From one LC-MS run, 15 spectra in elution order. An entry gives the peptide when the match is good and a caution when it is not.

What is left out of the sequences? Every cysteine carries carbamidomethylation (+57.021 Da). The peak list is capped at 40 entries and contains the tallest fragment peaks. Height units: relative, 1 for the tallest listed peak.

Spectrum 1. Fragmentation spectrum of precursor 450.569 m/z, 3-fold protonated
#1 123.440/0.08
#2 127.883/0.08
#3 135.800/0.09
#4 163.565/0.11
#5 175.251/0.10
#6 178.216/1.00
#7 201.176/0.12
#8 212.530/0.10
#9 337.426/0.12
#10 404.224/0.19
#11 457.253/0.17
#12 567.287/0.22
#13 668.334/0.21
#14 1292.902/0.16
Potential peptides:
- RPGEK[GG]TYTQR [90%]
Backbone bonds with an ion: 3 of 9
Source protein: Splicing factor, proline- and glutamine-rich (SFPQ, P23246)
Residues: 287-296
Order not fixed by the main ion series: R1-K5, T8-R10
Fragment annotation: [(404.224, "y3"), (567.287, "y4"), (668.334, "y5")]

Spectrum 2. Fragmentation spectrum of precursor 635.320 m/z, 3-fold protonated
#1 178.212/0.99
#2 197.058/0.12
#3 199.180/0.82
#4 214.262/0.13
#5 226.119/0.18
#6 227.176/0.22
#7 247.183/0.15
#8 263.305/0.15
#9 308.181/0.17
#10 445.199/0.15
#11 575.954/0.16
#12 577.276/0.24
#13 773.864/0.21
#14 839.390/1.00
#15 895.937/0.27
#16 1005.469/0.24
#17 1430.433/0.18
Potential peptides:
- IIMADKEVGNK[GG]EDAEK [30%]
- IIMADK[GG]EVGNKEDAEK [20%]
- IIMADKEVGNKEDAEK[GG] [10%]
- something unlisted [40%]
Fragment annotation (best match): [(199.180, "a2"), (227.176, "b2"), (445.199, "y4-NH3"), (773.864, "y13^2"), (839.390, "y14^2"), (895.937, "y15^2")]

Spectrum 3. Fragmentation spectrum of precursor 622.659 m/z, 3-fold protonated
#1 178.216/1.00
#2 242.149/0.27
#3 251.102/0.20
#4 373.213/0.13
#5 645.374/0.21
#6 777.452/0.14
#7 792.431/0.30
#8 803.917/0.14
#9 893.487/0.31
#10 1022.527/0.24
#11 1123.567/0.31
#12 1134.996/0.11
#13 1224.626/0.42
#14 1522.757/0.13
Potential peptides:
- LQESLATTETFK[GG]QQK [98%]
Backbone bonds with an ion: 7 of 14
Source protein: Long-chain fatty acid transport protein 3 (SLC27A3, Q5K4L6)
Residues: 624-638
Order not fixed by the main ion series: L1-Q2, E3-A6, K12-K15
Fragment annotation: [(242.149, "b2"), (645.374, "y4"), (792.431, "y5"), (803.917, "y13-H2O^2"), (893.487, "y6"), (1022.527, "y7"), (1123.567, "y8"), (1224.626, "y9")]

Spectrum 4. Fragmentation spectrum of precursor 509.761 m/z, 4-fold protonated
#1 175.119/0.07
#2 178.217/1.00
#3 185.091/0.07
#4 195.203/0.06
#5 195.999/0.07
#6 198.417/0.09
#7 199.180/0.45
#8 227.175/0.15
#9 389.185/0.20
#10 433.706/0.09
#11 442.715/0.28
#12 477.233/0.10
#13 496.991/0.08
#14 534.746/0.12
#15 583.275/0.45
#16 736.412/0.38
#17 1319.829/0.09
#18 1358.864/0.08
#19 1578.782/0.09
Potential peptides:
- LLTTK[GG]EAPDGCPDHVLR [90%]
Backbone bonds with an ion: 6 of 16
Source protein: Neurochondrin (NCDN, Q9UBB6)
Residues: 88-104
Order not fixed by the main ion series: T3-A7, G10-C11, P12-L16
Fragment annotation: [(175.119, "y1"), (199.180, "a2"), (227.175, "b2"), (389.185, "y10^3"), (477.233, "y8^2"), (534.746, "y9^2"), (583.275, "y10^2"), (736.412, "y6")]

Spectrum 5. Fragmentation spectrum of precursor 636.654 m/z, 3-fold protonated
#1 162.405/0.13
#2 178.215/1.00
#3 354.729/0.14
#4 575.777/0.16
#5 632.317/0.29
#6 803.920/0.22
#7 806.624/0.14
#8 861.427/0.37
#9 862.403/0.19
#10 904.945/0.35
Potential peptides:
- VSDTK[GG]IDSIEDRYPR [90%]
Backbone bonds with an ion: 5 of 14
Source protein: FAS-associated death domain protein (FADD, Q13158)
Residues: 121-135
Order not fixed by the main ion series: T4-K5, D7-R15
Fragment annotation: [(575.777, "y9^2"), (632.317, "y10^2"), (803.920, "y12^2"), (861.427, "y13^2"), (904.945, "y14^2")]

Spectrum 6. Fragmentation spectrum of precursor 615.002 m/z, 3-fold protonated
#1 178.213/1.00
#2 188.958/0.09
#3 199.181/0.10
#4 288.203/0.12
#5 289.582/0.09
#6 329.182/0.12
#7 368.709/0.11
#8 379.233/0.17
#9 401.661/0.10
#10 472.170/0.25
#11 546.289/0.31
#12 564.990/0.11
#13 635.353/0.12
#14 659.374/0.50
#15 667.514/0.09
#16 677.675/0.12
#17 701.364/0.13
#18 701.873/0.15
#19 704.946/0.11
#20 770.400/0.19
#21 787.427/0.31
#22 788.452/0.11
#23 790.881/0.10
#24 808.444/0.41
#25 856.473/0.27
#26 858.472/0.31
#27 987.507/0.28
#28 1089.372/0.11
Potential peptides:
- KAETK[GG]LAEAQIEELR [75%]
- K[GG]AETKLAEAQIEELR [20%]
Source protein: Diablo IAP-binding mitochondrial protein (DIABLO, Q9NR28)
Residues: 203-217
Fragment annotation (best match): [(288.203, "y2"), (329.182, "b3"), (546.289, "y4"), (659.374, "y5"), (770.400, "y6-NH3"), (787.427, "y6"), (856.473, "b7"), (858.472, "y7"), (987.507, "y8")]

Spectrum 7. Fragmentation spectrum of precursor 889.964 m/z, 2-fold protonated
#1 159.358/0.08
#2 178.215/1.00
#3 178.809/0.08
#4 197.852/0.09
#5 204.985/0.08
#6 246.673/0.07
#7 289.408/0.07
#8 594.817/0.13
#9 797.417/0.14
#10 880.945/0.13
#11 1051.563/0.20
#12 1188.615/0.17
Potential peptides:
- SVSGFLHFDTATK[GG]VR [60%]
- something unlisted [40%]
Fragment annotation: [(594.817, "y9^2"), (880.945, "precursor-H2O^2"), (1051.563, "y8"), (1188.615, "y9")]

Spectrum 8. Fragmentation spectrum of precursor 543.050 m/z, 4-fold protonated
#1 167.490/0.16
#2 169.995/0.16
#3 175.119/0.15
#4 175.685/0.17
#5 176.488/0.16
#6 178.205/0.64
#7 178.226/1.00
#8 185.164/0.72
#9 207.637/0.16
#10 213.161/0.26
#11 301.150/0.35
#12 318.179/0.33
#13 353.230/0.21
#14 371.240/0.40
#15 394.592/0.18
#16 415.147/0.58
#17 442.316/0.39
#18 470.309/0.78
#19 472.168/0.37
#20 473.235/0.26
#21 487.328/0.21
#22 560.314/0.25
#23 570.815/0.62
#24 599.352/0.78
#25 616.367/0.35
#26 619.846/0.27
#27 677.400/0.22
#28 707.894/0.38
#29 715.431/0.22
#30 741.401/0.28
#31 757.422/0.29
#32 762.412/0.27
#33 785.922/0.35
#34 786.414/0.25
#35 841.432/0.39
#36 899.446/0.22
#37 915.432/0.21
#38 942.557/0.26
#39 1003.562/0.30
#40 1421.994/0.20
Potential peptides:
- RITVEYLQHIVEQK[GG]NGK [60%]
- RITVEYLQHIVEQKNGK[GG] [35%]
Source protein: E3 ubiquitin-protein ligase RNF213 (RNF213, Q63HN8)
Residues: 4746-4762
Fragment annotation (best match): [(185.164, "internal-IV-CO"), (213.161, "internal-IV"), (301.150, "y3-NH3"), (318.179, "y3"), (353.230, "b3-H2O"), (371.240, "b3"), (442.316, "a4"), (470.309, "b4"), (560.314, "y4"), (570.815, "b9^2"), (599.352, "b5"), (741.401, "b12^2"), (762.412, "b6"), (785.922, "y12^2"), (841.432, "y13-H2O^2"), (899.446, "y7-NH3"), (1003.562, "b8")]

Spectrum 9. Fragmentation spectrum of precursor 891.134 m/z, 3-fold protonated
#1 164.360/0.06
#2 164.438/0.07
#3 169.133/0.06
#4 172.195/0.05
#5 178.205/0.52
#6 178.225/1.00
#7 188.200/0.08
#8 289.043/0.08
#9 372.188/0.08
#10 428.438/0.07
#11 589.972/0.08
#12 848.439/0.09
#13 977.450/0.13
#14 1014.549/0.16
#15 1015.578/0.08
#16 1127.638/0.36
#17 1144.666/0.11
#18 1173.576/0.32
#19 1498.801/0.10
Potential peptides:
- ILRPGGCLFLK[GG]EPVETAVDNNSK [60%]
- something unlisted [40%]
Fragment annotation: [(977.450, "y9"), (1014.549, "b9"), (1127.638, "b10"), (1173.576, "y11"), (1498.801, "b12")]

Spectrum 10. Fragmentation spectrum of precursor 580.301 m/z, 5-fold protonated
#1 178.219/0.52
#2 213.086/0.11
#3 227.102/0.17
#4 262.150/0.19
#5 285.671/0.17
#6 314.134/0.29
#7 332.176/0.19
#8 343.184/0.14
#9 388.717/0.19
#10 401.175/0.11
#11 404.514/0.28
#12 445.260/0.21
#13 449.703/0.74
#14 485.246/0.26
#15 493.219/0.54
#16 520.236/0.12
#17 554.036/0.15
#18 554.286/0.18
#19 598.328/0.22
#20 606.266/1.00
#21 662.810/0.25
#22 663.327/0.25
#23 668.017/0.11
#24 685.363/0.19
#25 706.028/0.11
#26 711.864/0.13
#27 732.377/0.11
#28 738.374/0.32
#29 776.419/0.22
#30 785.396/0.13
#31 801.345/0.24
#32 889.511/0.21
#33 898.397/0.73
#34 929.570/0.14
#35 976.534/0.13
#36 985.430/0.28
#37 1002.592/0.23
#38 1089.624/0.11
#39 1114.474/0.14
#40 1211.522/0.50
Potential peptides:
- GGQK[GG]ISPDTVLHLILPESPGSHEESR [90%]
Backbone bonds with an ion: 12 of 25
Source protein: E3 ubiquitin-protein ligase RNF213 (RNF213, Q63HN8)
Residues: 1553-1578
Order not fixed by the main ion series: G1-K4, D8-I14, G20-H22, S25-R26
Fragment annotation: [(213.086, "internal-PD"), (227.102, "internal-PE"), (262.150, "y2"), (314.134, "internal-PDT"), (343.184, "b6^2"), (401.175, "y7^2"), (404.514, "y11^3"), (449.703, "y8^2"), (485.246, "b4"), (493.219, "y9^2"), (520.236, "y4"), (598.328, "b5"), (606.266, "y11^2"), (662.810, "y12^2"), (685.363, "b6"), (706.028, "y19^3"), (738.374, "y20^3"), (801.345, "y7"), (898.397, "y8"), (985.430, "y9"), (1114.474, "y10"), (1211.522, "y11")]

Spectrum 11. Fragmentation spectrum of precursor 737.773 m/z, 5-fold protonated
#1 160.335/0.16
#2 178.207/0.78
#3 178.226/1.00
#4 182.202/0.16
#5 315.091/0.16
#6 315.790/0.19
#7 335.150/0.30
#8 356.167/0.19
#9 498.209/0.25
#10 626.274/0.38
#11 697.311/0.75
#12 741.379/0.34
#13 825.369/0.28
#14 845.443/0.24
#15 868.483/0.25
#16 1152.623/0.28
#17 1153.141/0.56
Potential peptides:
- KTSEVDLAK[GG]PLVKFIQQTYPSGGEEQAQYCR [25%]
- KTSEVDLAKPLVK[GG]FIQQTYPSGGEEQAQYCR [25%]
- K[GG]TSEVDLAKPLVKFIQQTYPSGGEEQAQYCR [10%]
- something unlisted [40%]
Fragment annotation (best match): [(335.150, "y2"), (498.209, "y3"), (626.274, "y4"), (697.311, "y5"), (825.369, "y6"), (1152.623, "b19^2")]

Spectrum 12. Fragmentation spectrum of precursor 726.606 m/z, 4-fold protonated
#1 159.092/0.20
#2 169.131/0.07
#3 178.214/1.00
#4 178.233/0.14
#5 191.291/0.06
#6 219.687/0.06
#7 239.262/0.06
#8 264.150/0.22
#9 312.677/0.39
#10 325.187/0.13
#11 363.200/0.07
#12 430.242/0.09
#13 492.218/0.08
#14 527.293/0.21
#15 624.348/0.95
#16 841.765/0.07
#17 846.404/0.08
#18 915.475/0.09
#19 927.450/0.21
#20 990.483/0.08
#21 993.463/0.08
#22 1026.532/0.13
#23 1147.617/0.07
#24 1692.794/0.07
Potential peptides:
- MFCQLAK[GG]TCPVQLWVDSTPPPGTR [90%]
Backbone bonds with an ion: 8 of 23
Source protein: Cellular tumor antigen p53 (TP53, P04637)
Residues: 133-156
Order not fixed by the main ion series: M1-K7, T8-L13, D16-S17, P21-R24
Fragment annotation: [(159.092, "W immonium"), (264.150, "y5^2"), (312.677, "y6^2"), (325.187, "internal-PVQ"), (363.200, "y7^2"), (430.242, "y4"), (527.293, "y5"), (624.348, "y6"), (846.404, "b13^2"), (927.450, "y9"), (993.463, "b7"), (1026.532, "y10")]

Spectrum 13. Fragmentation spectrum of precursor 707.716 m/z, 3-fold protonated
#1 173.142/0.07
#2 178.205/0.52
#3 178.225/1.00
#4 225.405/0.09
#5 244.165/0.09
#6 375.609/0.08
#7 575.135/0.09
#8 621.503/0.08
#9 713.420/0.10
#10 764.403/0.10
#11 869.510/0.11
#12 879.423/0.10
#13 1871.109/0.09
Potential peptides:
- K[GG]LQFLELQKDLVDDFR [45%]
- KLQFLELQK[GG]DLVDDFR [15%]
- something unlisted [40%]
Fragment annotation (best match): [(764.403, "y6"), (879.423, "y7")]

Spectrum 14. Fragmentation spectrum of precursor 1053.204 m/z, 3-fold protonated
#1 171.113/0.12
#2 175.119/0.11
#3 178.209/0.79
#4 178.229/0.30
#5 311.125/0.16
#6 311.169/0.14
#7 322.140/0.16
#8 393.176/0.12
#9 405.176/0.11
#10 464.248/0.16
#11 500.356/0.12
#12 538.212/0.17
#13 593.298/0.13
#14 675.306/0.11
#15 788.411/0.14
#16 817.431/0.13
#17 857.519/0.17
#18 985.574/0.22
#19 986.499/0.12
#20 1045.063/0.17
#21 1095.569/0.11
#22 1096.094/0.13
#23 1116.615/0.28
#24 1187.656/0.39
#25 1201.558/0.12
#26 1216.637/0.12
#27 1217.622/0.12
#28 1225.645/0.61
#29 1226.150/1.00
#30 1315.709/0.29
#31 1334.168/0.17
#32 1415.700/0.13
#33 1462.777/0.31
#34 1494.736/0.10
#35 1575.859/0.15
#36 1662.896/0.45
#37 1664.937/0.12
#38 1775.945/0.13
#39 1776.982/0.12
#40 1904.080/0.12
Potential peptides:
- AVTGYTDPYTGQQISLFQAMQK[GG]DLIVR [99%]
Backbone bonds with an ion: 15 of 26
Source protein: Epiplakin (EPPK1, P58107)
Order not fixed by the main ion series: A1-V2, T3-T6, P8-Y9, G11-I14, K22-D23, L24-V26
Fragment annotation: [(171.113, "b2"), (175.119, "y1"), (311.169, "b4-H2O"), (322.140, "internal-TGY"), (500.356, "y4"), (593.298, "b6"), (675.306, "internal-PYTGQQ"), (857.519, "y6"), (985.574, "y7"), (1045.063, "y17^2"), (1095.569, "y18^2"), (1116.615, "y8"), (1187.656, "y9"), (1216.637, "y20-H2O^2"), (1225.645, "y20^2"), (1226.150, "y20^2 13C"), (1315.709, "y10"), (1462.777, "y11"), (1575.859, "y12"), (1662.896, "y13")]

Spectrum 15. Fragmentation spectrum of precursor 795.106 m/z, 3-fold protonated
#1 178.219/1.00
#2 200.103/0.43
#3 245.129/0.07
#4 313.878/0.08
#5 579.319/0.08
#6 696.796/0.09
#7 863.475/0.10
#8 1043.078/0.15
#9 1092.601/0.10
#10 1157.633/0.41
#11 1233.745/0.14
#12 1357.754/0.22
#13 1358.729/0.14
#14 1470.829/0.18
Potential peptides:
- AQVPFEQILSLPELK[GG]ANPFK [70%]
- AQVPFEQILSLPELKANPFK[GG] [20%]
Source protein: Calcium and integrin-binding protein 1 (CIB1, Q99828)
Residues: 51-70
Fragment annotation (best match): [(200.103, "b2"), (245.129, "internal-PF"), (579.319, "y9^2"), (1043.078, "y17^2"), (1092.601, "y18^2"), (1157.633, "y9"), (1357.754, "y11"), (1470.829, "y12")]

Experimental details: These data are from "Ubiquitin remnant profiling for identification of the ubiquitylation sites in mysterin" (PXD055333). This one is from Homo sapiens. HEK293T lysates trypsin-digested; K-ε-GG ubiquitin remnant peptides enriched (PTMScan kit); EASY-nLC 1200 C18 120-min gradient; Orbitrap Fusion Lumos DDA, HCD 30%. Sample details: strain: HEK293T; material: cells; genotype: mysterin ATPase mutant (K2426A/K2775A) overexpression; extract: K-ε-GG ubiquitin remnant peptide enrichment. Protease: trypsin. The spectra come from Orbitrap Fusion Lumos, and fragmentation was by HCD.